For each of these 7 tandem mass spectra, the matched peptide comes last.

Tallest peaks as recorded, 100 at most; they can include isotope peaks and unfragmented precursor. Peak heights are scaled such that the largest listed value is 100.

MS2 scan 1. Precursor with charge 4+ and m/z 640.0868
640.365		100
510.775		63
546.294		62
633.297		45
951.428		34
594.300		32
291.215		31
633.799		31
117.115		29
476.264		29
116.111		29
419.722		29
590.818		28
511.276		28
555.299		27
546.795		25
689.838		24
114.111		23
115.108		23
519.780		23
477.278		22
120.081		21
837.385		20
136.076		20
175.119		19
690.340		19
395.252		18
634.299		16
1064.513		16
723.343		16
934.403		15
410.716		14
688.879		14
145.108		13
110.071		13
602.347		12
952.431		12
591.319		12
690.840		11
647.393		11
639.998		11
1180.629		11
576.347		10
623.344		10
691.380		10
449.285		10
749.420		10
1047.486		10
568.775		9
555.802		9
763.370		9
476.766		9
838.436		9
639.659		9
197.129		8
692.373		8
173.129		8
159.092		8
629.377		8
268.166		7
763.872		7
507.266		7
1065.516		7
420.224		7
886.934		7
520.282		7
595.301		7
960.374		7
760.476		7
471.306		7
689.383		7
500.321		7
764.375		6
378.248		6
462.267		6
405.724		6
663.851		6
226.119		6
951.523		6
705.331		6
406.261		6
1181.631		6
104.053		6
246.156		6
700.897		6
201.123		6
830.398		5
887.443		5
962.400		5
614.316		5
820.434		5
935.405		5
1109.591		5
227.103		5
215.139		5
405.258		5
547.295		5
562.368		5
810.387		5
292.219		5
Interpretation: (itraq4)-LHPMSQLSAAITVLNNESNFAR
Match confidence: confident, 99%
Next best: -
Theoretical neutral mass: 2556.3240 Da
From protein: Citrate synthase (Csl, Q80X68)
Marked peaks: 175.12 (y(1)); 246.16 (y(2)); 507.27 (y(4)); 594.30 (y(5)); 723.34 (y(6)); 837.39 (y(7)); 951.43 (y(8)); 1064.51 (y(9)); 395.25 (b(2)); 623.34 (b(4)); 838.44 (b(6)); 419.72 (b(6)^2); 951.52 (b(7)); 476.26 (b(7)^2); 519.78 (b(8)^2); 1109.59 (b(9)); 555.30 (b(9)^2); 1180.63 (b(10)); 590.82 (b(10)^2); 705.33 (y(6)-18); 934.40 (y(8)-17); 1047.49 (y(9)-17); 692.37 (b(5)-18); 820.43 (b(6)-18); 410.72 (b(6)-18^2); 510.78 (b(8)-18^2); 546.29 (b(9)-18^2); 688.88 (b(12)-18^2); 173.13 (internal LS-28); 197.13 (internal IT-18); 201.12 (internal LS); 215.14 (internal IT); 104.05 (imm M); 110.07 (imm H); 120.08 (imm F); 145.11 (whole tag); 114.11 (reporter); 115.11 (reporter); 116.11 (reporter); 117.12 (reporter); 420.22 (b(6)^2 13C); 476.77 (b(7)^2 13C); 511.28 (b(8)-18^2 13C); 520.28 (b(8)^2 13C); 546.80 (b(9)-18^2 13C); 547.30 (b(9)-18^2 13C2); 555.80 (b(9)^2 13C); 591.32 (b(10)^2 13C); 595.30 (y(5) 13C); 689.38 (b(12)-18^2 13C); 935.41 (y(8)-17 13C); 952.43 (y(8) 13C); 1065.52 (y(9) 13C); 1181.63 (b(10) 13C)

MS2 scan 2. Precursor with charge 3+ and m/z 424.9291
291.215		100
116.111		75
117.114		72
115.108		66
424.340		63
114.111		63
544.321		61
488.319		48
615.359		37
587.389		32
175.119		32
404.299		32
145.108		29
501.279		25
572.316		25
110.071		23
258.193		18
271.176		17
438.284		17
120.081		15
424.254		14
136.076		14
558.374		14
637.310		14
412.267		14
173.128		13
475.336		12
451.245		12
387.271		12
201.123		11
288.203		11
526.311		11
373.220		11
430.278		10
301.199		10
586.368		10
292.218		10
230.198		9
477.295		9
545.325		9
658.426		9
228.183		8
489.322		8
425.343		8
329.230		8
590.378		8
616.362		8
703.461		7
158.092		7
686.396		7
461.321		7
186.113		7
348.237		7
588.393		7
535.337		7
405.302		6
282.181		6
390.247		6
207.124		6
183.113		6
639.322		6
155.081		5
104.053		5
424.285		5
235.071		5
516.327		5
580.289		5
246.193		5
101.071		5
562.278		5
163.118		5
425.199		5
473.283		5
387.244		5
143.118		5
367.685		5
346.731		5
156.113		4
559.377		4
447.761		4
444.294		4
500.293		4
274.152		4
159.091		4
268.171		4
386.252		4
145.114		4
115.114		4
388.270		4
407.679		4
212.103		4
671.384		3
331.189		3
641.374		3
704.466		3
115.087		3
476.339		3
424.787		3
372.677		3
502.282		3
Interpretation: (itraq4)-LATNAAVTVLR
Match confidence: confident, 99%
Next best: -
Theoretical neutral mass: 1271.7683 Da
Marked peaks: 175.12 (y(1)); 288.20 (y(2)); 387.27 (y(3)); 488.32 (y(4)); 587.39 (y(5)); 658.43 (y(6)); 258.19 (b(1)); 329.23 (b(2)); 430.28 (b(3)); 544.32 (b(4)); 615.36 (b(5)); 686.40 (b(6)); 158.09 (y(1)-17); 271.18 (y(2)-17); 412.27 (b(3)-18); 526.31 (b(4)-18); 230.20 (a(1)); 516.33 (a(4)); 145.11 (whole tag); 114.11 (reporter); 115.11 (reporter); 115.11 (reporter); 116.11 (reporter); 117.11 (reporter); 489.32 (y(4) 13C); 545.33 (b(4) 13C); 588.39 (y(5) 13C); 616.36 (b(5) 13C)

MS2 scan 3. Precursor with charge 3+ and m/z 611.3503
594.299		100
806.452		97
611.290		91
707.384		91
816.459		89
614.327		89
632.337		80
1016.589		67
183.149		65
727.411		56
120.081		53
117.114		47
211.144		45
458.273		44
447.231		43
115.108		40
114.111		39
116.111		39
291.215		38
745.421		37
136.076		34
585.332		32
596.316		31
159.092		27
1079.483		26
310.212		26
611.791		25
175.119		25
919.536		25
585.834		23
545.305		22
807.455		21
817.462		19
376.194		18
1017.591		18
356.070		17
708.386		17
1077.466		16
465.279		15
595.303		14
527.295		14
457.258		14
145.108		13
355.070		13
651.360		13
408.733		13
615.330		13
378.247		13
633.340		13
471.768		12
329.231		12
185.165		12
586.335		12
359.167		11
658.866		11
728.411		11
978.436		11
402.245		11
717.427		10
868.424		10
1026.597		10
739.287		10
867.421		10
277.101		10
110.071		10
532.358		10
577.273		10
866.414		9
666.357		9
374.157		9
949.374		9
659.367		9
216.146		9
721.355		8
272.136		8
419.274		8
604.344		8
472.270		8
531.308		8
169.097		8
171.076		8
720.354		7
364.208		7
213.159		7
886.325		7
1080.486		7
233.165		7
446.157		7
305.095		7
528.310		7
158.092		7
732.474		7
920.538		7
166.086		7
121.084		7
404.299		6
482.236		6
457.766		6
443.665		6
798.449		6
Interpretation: (itraq4)-ALESSIAPIVIFASNR
Match confidence: confident, 99%
Next best: -
Theoretical neutral mass: 1831.0325 Da
From protein: RuvB-like 1 (Ruvbl1, P60122)
Marked peaks: 175.12 (y(1)); 376.19 (y(3)); 447.23 (y(4)); 594.30 (y(5)); 707.38 (y(6)); 806.45 (y(7)); 919.54 (y(8)); 1016.59 (y(9)); 216.15 (b(1)); 329.23 (b(2)); 458.27 (b(3)); 545.31 (b(4)); 632.34 (b(5)); 745.42 (b(6)); 816.46 (b(7)); 1026.60 (b(9)); 158.09 (y(1)-17); 272.14 (y(2)-17); 359.17 (y(3)-17); 577.27 (y(5)-17); 527.30 (b(4)-18); 614.33 (b(5)-18); 727.41 (b(6)-18); 798.45 (b(7)-18); 604.34 (a(5)); 717.43 (a(6)); 169.10 (internal AP); 183.15 (internal PI-28); 185.17 (internal IV-28); 211.14 (internal PI); 213.16 (internal IV); 310.21 (internal PIV); 120.08 (imm F); 145.11 (whole tag); 114.11 (reporter); 115.11 (reporter); 116.11 (reporter); 117.11 (reporter); 121.08 (imm F 13C); 595.30 (y(5) 13C); 615.33 (b(5)-18 13C); 633.34 (b(5) 13C); 708.39 (y(6) 13C); 728.41 (b(6)-18 13C); 807.46 (y(7) 13C); 817.46 (b(7) 13C); 920.54 (y(8) 13C); 1017.59 (y(9) 13C)

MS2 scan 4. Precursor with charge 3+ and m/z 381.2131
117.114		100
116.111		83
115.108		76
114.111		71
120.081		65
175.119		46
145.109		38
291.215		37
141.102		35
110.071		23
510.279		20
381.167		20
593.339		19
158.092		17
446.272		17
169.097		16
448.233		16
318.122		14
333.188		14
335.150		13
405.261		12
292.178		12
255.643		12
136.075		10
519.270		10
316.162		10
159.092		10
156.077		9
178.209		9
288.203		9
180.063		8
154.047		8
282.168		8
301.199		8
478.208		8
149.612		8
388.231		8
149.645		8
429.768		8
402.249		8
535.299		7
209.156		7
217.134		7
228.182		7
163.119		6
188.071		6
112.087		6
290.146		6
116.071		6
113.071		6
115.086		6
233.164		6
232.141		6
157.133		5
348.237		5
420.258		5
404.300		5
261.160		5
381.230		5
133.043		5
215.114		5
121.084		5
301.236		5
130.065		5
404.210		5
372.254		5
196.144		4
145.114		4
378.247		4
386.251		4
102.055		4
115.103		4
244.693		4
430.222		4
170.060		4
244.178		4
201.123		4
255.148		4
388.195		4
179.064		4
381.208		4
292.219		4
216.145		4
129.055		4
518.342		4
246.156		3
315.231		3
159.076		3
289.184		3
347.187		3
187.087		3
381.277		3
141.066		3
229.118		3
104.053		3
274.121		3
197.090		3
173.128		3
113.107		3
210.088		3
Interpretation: (itraq4)-HLDLALC(cam)R
Match confidence: confident, 99%
Next best: -
Theoretical neutral mass: 1140.6195 Da
From protein: Lamina-associated polypeptide 2, isoforms alpha/zeta (Tmpo, Q61033)
Marked peaks: 175.12 (y(1)); 335.15 (y(2)); 448.23 (y(3)); 519.27 (y(4)); 282.17 (b(1)); 510.28 (b(3)); 255.64 (b(3)^2); 158.09 (y(1)-17); 318.12 (y(2)-17); 430.22 (y(3)-18); 110.07 (imm H); 112.09 (imm R-17); 133.04 (imm C(cam)); 145.11 (whole tag); 114.11 (reporter); 115.10 (reporter); 115.11 (reporter); 116.11 (reporter); 117.11 (reporter)

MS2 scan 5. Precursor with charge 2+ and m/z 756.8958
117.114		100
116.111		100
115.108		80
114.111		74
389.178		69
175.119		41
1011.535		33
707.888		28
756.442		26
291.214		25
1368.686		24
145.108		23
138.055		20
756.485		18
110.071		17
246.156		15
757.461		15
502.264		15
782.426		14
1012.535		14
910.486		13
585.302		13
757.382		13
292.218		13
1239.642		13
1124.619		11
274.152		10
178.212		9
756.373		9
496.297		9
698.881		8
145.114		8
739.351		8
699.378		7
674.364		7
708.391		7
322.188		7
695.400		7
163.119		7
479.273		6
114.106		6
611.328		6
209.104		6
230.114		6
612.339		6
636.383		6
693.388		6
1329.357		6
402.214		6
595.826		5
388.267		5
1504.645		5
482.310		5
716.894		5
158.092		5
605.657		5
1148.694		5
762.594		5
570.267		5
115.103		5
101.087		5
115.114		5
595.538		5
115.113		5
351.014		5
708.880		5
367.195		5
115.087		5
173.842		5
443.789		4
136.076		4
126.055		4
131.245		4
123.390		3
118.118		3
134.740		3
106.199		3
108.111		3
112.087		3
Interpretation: (itraq4)-EDITQSAQHALR
Match confidence: confident, 99%
Next best: -
Theoretical neutral mass: 1511.7814 Da
From protein: Interleukin enhancer-binding factor 3 (Ilf3, Q9Z1X4)
Marked peaks: 175.12 (y(1)); 496.30 (y(4)); 695.40 (y(6)); 782.43 (y(7)); 910.49 (y(8)); 1011.54 (y(9)); 1124.62 (y(10)); 1239.64 (y(11)); 274.15 (b(1)); 389.18 (b(2)); 502.26 (b(3)); 158.09 (y(1)-17); 479.27 (y(4)-17); 611.33 (y(11)-18^2); 585.30 (b(4)-18); 246.16 (a(1)); 209.10 (internal HA); 230.11 (internal TQ); 322.19 (internal HAL); 110.07 (imm H); 112.09 (imm R-17); 145.11 (whole tag); 114.11 (reporter); 114.11 (reporter); 115.10 (reporter); 115.11 (reporter); 115.11 (reporter); 115.11 (reporter); 116.11 (reporter); 117.11 (reporter); 118.12 (reporter 13C); 1012.54 (y(9) 13C)

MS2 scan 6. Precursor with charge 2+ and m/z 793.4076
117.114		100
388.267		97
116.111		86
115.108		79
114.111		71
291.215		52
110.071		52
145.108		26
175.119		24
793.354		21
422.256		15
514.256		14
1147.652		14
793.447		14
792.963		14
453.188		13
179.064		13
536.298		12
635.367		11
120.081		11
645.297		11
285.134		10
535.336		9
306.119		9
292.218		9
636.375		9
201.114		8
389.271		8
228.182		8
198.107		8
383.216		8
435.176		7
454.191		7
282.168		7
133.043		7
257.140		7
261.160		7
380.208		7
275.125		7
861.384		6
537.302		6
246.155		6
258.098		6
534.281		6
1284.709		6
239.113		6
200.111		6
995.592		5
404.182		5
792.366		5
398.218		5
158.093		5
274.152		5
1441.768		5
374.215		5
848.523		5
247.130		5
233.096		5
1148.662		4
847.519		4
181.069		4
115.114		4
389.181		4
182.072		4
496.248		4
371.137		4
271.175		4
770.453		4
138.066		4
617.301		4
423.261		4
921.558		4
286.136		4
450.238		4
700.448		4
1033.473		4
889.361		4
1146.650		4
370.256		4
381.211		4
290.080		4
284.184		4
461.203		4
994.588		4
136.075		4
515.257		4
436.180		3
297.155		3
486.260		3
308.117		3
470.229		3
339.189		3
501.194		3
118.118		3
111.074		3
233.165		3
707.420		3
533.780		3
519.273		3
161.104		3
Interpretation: (itraq4)-HTMMFSATFPK(itraq4)
Match confidence: confident, 99%
Next best: -
Theoretical neutral mass: 1584.8036 Da
Marked peaks: 291.22 (y(1)); 388.27 (y(2)); 535.34 (y(3)); 707.42 (y(5)); 282.17 (b(1)); 383.22 (b(2)); 514.26 (b(3)); 645.30 (b(4)); 370.26 (y(2)-18); 496.25 (b(3)-18); 861.38 (b(6)-18); 1033.47 (b(8)-18); 486.26 (a(3)); 617.30 (a(4)); 110.07 (imm H); 120.08 (imm F); 145.11 (whole tag); 114.11 (reporter); 115.11 (reporter); 115.11 (reporter); 116.11 (reporter); 117.11 (reporter); 111.07 (imm H 13C); 118.12 (reporter 13C); 292.22 (y(1) 13C); 389.27 (y(2) 13C); 515.26 (b(3) 13C)

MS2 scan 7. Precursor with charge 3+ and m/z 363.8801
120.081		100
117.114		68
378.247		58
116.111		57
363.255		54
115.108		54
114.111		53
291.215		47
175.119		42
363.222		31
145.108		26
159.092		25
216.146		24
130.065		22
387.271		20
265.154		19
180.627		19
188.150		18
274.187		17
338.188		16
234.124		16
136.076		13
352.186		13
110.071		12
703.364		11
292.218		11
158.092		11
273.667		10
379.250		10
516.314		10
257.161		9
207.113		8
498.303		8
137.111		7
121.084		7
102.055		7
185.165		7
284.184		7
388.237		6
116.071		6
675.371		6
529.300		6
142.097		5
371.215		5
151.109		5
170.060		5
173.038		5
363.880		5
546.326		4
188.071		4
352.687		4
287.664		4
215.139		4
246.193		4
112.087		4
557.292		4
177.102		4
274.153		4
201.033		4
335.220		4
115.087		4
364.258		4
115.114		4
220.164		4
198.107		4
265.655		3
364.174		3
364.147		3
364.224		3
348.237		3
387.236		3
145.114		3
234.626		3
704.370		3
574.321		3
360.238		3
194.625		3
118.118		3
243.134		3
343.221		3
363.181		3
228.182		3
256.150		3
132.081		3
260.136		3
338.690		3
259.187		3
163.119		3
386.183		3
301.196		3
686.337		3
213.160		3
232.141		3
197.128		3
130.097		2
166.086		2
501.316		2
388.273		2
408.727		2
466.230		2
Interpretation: (itraq4)-RSWELVR
Match confidence: confident, 99%
Next best: -
Theoretical neutral mass: 1088.6213 Da
From protein: Proline dehydrogenase 1, mitochondrial (Prodh, Q9WU79)
Marked peaks: 175.12 (y(1)); 274.19 (y(2)); 387.27 (y(3)); 516.31 (y(4)); 151.11 (b(1)^2); 194.63 (b(2)^2); 574.32 (b(3)); 287.66 (b(3)^2); 703.36 (b(4)); 352.19 (b(4)^2); 408.73 (b(5)^2); 158.09 (y(1)-17); 257.16 (y(2)-17); 498.30 (y(4)-18); 371.22 (b(2)-17); 557.29 (b(3)-17); 686.34 (b(4)-17); 546.33 (a(3)); 675.37 (a(4)); 363.88 (precursor^3); 102.06 (imm E); 112.09 (imm R-17); 159.09 (imm W); 145.11 (whole tag); 114.11 (reporter); 115.11 (reporter); 115.11 (reporter); 116.11 (reporter); 117.11 (reporter); 118.12 (reporter 13C); 352.69 (b(4)^2 13C); 388.27 (y(3) 13C); 704.37 (b(4) 13C)

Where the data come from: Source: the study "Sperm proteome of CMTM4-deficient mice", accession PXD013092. Origin (species): Mus musculus. Experimental condition: material: sperm; itraq mix: Cmtm4 knockout and wild type. The digest was prepared with trypsin. For these measurements the instrument was Q Exactive.